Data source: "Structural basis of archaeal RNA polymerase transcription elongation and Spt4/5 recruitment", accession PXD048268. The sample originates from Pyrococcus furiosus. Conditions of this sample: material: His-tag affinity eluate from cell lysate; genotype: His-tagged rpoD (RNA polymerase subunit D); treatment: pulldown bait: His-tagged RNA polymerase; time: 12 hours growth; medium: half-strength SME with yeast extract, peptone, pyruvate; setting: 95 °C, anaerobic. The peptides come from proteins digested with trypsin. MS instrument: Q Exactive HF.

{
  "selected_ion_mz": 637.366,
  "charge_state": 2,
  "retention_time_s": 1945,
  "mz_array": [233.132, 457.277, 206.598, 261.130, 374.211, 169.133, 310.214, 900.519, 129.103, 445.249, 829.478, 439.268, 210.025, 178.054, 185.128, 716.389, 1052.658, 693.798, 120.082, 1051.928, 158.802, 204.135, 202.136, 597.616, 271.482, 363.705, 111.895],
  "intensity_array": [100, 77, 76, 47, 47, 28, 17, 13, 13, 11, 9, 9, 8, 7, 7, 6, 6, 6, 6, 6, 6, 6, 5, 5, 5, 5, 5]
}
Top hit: M(+15.99)IIAITGTPGVGK
Certainty: almost certain, 99%
Molecular formula: C56H100N14O17S
Bond coverage: 5 of 12
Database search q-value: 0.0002
Protein match: Putative adenylate kinase (PF1134, Q8U1S1)
Protein's organism: Pyrococcus furiosus
Neutral mass: 1272.717 Da
Ion assignments: 129.10: y1-H2O; 185.13: int. IA; 204.14: y2; 233.13: a2; 261.13: b2; 310.21: b3-CH4SO; 374.21: b3; 445.25: b4; 457.28: y5; 829.48: y9; 900.52: y10